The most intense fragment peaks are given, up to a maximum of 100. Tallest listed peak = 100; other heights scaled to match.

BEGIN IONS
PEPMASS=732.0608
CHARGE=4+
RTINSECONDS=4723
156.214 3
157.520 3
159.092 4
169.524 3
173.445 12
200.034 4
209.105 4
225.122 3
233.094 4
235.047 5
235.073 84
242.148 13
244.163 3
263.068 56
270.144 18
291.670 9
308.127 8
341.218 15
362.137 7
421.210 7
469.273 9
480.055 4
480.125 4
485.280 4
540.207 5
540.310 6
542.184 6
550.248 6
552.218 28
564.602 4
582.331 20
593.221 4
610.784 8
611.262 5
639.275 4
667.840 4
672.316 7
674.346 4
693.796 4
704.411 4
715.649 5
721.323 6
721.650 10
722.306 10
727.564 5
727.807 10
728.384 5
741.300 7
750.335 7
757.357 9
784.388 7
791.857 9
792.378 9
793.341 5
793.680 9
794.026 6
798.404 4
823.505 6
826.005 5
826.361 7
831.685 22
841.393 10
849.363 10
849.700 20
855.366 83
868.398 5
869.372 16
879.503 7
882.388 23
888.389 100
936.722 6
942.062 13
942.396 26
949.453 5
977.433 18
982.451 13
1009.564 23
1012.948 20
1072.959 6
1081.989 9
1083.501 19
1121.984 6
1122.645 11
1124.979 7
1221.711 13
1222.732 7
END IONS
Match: TC(cm)VADESHAGC(cm)EK(cm)SLHTLFGDELC(cm)K, probability 0.70 / something unlisted, probability 0.30
Precursor neutral mass: 2924.214 Da
Labelled peaks:
- int. HA, 209.105
- a2, 235.073
- b2, 263.068
- y2, 308.127
- b3, 362.137
- y3, 421.210
- y4, 550.248
- y10^2, 610.784
- y18^3, 721.323
- y6, 722.306
- prec-H2O^4, 727.564
- prec-NH3^4, 727.807
- y19^3, 750.335
- y20^3, 793.341
- y20^3 isotope, 793.680
- y21^3, 831.685
- y22^3, 855.366
- y7, 869.372
- y23^3, 888.389
- y24^3, 942.062
- y24^3 isotope, 942.396
- y16^2, 977.433
- y8, 982.451
- y17^2, 1012.948
- y18-NH3^2, 1072.959
- y9, 1083.501
- b20-H2O^2, 1121.984
- y19^2, 1124.979

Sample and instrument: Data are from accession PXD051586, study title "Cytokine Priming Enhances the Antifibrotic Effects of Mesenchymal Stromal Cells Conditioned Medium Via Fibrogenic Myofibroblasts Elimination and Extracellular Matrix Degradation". The sample comes from Homo sapiens. The proteins underwent trypsin digestion. For these measurements the instrument was Orbitrap Fusion.